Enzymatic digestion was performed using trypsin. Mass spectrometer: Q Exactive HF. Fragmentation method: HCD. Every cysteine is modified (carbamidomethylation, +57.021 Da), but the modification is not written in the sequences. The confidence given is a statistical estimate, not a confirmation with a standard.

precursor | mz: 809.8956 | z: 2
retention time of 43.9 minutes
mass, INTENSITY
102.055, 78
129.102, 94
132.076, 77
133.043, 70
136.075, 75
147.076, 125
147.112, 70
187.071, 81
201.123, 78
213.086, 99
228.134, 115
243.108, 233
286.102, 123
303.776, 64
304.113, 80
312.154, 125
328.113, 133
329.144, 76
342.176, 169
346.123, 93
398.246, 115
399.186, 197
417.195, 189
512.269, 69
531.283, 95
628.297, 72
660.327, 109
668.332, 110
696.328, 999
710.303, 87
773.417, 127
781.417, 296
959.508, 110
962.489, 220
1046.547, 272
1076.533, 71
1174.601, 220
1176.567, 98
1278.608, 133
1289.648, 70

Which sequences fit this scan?
1) ESEVQSSVIELENR (confident, 99%)

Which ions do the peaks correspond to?
102.055 a1, 328.113 b3-H2O, 346.123 b3, 531.283 y4, 660.327 y5, 773.417 y6, 959.508 y8, 1046.547 y9, 1174.601 y10

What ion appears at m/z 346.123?
The signal at m/z 346.123 is annotated b3: the first 3 residues (ESE), charge 1+.